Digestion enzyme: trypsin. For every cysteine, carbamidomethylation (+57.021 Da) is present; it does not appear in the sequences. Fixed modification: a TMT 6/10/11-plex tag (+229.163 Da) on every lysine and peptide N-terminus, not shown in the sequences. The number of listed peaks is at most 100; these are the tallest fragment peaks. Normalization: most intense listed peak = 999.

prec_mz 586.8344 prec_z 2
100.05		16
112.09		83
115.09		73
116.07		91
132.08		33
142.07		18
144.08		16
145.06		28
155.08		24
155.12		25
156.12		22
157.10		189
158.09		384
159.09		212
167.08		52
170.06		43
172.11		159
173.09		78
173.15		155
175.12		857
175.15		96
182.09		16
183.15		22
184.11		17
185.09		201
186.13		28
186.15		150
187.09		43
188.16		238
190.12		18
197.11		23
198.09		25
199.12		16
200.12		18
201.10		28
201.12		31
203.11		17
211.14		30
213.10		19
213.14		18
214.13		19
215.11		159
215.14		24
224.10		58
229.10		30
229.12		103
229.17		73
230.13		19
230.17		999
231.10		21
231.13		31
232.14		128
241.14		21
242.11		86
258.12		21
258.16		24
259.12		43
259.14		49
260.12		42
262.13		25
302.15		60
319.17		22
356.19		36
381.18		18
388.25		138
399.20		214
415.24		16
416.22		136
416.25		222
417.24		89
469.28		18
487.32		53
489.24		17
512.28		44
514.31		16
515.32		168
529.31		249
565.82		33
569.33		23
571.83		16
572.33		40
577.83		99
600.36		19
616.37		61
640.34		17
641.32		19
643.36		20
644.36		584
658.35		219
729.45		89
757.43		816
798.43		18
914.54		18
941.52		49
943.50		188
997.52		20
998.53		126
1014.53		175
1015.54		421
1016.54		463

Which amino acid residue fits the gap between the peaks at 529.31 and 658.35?
The match is glutamate (E): gap 129.04, residue mass 129.04.

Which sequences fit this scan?
WVELPSGR
Conf.: 0.99

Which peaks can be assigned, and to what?
Imm-R-NH3	112.09
internal-SG	145.06
y1-NH3	158.09
Imm-W	159.09
internal-PS-H2O	167.08
y1	175.12
internal-LP-CO	183.15
internal-PS	185.09
internal-VE-CO	201.12
internal-LP	211.14
y2-NH3	215.11
internal-VE	229.12
tag ion	230.17
y2	232.14
y3-NH3	302.15
y3	319.17
a1	388.25
y4-NH3	399.20
y4	416.22
b1	416.25
a2	487.32
y5-NH3	512.28
b2	515.32
y5	529.31
prec-H2O(2+)	577.83
a3	616.37
y6-H2O	640.34
y6-NH3	641.32
b3	644.36
y6	658.35
a4	729.45
b4	757.43
b6	941.52

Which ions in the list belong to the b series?
b1, b2, b3, b4 and b6.

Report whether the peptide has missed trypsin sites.
No.

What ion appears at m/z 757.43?
The ion at m/z 757.43 is b4, corresponding to the first 4 residues (WVEL), charge 1+.